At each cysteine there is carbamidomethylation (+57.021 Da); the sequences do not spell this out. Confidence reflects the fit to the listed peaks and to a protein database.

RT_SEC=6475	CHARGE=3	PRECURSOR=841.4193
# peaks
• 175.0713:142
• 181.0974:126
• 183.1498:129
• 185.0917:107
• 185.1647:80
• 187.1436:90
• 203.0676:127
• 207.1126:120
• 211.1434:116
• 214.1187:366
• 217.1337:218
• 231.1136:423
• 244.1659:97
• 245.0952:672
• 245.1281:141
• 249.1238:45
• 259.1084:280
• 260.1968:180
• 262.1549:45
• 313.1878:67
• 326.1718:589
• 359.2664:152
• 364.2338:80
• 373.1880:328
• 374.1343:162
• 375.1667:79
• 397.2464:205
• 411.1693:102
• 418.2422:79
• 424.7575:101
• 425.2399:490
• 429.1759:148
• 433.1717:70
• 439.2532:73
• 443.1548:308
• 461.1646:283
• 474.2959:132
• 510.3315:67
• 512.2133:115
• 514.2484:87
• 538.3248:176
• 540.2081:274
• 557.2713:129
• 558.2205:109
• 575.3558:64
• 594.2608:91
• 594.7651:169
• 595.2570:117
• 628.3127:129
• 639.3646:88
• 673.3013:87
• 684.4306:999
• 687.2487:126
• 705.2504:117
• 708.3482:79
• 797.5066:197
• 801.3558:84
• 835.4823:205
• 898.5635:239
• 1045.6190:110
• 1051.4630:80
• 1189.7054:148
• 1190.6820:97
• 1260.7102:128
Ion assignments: [(260.1968, "y2 +IK"), (359.2664, "y3 +V"), (474.2959, "y4 +D"), (684.4306, "y6 +PL"), (797.5066, "y7 +L"), (898.5635, "y8 +T"), (1045.6190, "y9 +F"), (1189.7054, "y11 +GS"), (1260.7102, "y12 +A"), (259.1084, "b2-NH3"), (374.1343, "b3-NH3"), (461.1646, "b4-NH3"), (558.2205, "b5-NH3"), (326.1718, "PLD internal"), (373.1880, "PFQ internal"), (425.2399, "PLDV internal"), (439.2532, "LPLD internal"), (538.3248, "PLDVI internal"), (557.2713, "PSPFQ internal"), (628.3127, "PSPFQA internal")]
Best candidate: QFDSPMPSPFQAGSFTLPLDVIK, probable
Monoisotopic mass: 2521.2563 Da
Error: -8.0 ppm
Matched intensity: 45%
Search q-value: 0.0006
Protein match: Microtubule-associated protein (MAP2, A0ABI7YUH5)
Taxon: Felis catus
Observed mass: 2521.236 Da

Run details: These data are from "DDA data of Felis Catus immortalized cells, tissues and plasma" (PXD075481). The sample analysed here came from Felis catus. Sample conditions: material: brain tissue; health: healthy. enzyme=trypsin. Instrument: Q Exactive HF (fragmentation by HCD).